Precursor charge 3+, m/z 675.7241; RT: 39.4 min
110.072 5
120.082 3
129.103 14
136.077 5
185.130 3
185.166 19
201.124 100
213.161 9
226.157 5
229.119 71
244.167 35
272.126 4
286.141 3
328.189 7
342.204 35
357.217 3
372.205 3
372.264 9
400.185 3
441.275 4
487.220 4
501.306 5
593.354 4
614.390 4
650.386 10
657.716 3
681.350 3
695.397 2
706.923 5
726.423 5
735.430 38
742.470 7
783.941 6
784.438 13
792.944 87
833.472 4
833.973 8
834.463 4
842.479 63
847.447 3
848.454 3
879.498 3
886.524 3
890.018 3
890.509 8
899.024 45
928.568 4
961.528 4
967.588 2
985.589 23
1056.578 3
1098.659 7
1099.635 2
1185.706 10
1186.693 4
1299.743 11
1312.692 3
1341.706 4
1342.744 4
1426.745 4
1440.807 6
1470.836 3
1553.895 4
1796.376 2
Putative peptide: DILVDGLNSLGWKLEKPK, probability 99%
PTMs: none
Formula: C93H153N23O27
Monoisotopic mass: 2024.1306 Da
Precursor mass error: +9.8 ppm
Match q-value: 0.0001
Measured neutral mass: 2024.150 Da
Fragment matches:
110.072 5 ?
120.082 3 ?
129.103 14 y1-H2O
136.077 5 ?
185.130 3 ?
185.166 19 int LV-CO
201.124 100 a2
213.161 9 int LV
226.157 5 y2-H2O
229.119 71 b2
244.167 35 y2
272.126 4 int VDG
286.141 3 int DGL
328.189 7 int LVD
342.204 35 b3
357.217 3 ?
372.205 3 int GWK
372.264 9 y3
400.185 3 int DGLN
441.275 4 b4
487.220 4 ?
501.306 5 y4
593.354 4 y10(2+)
614.390 4 y5
650.386 10 ?
657.716 3 ?
681.350 3 ?
695.397 2 ?
706.923 5 y12(2+)
726.423 5 y13-H2O(2+)
735.430 38 y13(2+)
742.470 7 ?
783.941 6 y14-H2O(2+)
784.438 13 y14-NH3(2+)
792.944 87 y14(2+)
833.472 4 y15-H2O(2+)
833.973 8 y15-NH3(2+)
834.463 4 ?
842.479 63 y15(2+)
847.447 3 ?
848.454 3 ?
879.498 3 ?
886.524 3 ?
890.018 3 y16-H2O(2+)
890.509 8 y16-NH3(2+)
899.024 45 y16(2+)
928.568 4 y7
961.528 4 ?
967.588 2 ?
985.589 23 y8
1056.578 3 ?
1098.659 7 ?
1099.635 2 ?
1185.706 10 y10
1186.693 4 ?
1299.743 11 y11
1312.692 3 ?
1341.706 4 ?
1342.744 4 ?
1426.745 4 ?
1440.807 6 ?
1470.836 3 ?
1553.895 4 ?
1796.376 2 ?

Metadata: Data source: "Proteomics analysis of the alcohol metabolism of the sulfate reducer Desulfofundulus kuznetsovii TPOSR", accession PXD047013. Sample from Desulfofundulus sp. TPOSR. Conditions of this sample: strain: TPOSR (DSM 110707); genome: GCF_011393055.1; material: cells; treatment: lactate (20 mM) as electron donor; time: mid-exponential phase. The sample was digested using trypsin. Instrument: Orbitrap Exploris 480, HCD.